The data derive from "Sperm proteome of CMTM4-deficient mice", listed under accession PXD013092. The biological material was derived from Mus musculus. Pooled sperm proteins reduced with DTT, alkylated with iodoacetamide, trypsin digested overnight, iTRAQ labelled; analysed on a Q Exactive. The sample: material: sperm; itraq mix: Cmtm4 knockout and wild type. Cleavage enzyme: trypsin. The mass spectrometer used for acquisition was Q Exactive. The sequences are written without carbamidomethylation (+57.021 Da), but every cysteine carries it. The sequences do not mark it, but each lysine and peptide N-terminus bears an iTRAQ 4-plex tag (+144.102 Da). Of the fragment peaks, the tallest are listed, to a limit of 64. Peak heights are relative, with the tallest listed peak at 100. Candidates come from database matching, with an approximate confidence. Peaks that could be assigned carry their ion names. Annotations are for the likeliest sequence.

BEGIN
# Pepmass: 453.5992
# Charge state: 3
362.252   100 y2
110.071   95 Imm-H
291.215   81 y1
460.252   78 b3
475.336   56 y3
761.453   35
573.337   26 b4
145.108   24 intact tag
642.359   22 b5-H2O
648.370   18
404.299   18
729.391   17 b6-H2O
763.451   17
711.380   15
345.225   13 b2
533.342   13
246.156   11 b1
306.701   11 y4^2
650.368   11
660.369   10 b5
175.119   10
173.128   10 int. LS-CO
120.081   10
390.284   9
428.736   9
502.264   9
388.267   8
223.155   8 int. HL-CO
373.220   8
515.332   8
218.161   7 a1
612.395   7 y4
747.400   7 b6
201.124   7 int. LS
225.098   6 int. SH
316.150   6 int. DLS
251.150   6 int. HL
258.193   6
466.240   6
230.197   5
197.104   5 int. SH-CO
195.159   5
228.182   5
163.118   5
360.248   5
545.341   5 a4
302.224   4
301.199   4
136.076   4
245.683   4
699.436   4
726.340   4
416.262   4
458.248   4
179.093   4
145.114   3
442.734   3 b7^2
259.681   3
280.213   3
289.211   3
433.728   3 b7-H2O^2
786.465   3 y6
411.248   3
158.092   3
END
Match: TVDLSSHLAK - very high
PTMs: only the fixed ones | Chemical formula: C54[13C]6H103N15[15N]2O18 | Cleavages seen: 9 of 9 | Source protein: Dolichyl-diphosphooligosaccharide--protein glycosyltransferase subunit 1 (Rpn1, Q91YQ5) | Position in protein: 40-49 | Organism: Mus musculus | Residues the ladder does not order: none